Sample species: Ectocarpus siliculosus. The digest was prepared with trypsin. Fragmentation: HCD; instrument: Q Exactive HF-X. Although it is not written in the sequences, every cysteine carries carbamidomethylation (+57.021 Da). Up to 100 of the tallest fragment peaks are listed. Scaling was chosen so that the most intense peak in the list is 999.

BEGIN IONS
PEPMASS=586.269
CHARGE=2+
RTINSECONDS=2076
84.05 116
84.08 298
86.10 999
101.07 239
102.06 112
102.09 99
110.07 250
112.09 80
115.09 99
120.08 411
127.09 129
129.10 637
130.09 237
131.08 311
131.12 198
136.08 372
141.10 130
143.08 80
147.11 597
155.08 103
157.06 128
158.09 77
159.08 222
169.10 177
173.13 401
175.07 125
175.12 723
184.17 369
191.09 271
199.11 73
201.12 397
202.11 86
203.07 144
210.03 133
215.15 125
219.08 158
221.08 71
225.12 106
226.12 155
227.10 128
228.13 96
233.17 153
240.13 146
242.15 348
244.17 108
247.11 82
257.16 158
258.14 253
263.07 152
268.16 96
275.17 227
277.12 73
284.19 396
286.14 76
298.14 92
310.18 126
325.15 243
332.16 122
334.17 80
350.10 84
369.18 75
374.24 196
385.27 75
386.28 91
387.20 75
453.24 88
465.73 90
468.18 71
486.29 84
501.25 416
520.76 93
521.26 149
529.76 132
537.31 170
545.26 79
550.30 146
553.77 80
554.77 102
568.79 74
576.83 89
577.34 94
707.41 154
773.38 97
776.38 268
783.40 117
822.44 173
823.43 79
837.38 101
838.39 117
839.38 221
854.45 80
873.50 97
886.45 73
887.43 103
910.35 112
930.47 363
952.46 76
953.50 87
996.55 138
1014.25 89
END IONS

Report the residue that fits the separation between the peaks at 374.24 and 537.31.
Peak-to-peak difference 163.07; matches tyrosine (Y), residue mass 163.06.

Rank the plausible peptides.
1) SDM(ox)DGLYVQK	99%

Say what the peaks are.
immonium Q-NH3 = 84.05, immonium K-NH3 = 84.08, immonium L/I = 86.10, immonium Q = 101.07, y1-H2O = 129.10, y1-NH3 = 130.09, immonium Y = 136.08, y1 = 147.11, a2 = 175.07, b2 = 203.07, y2-H2O = 257.16, y2-NH3 = 258.14, y2 = 275.17, int DGL = 286.14, b3 = 350.10, y3 = 374.24, y4 = 537.31, y6 = 707.41, y7 = 822.44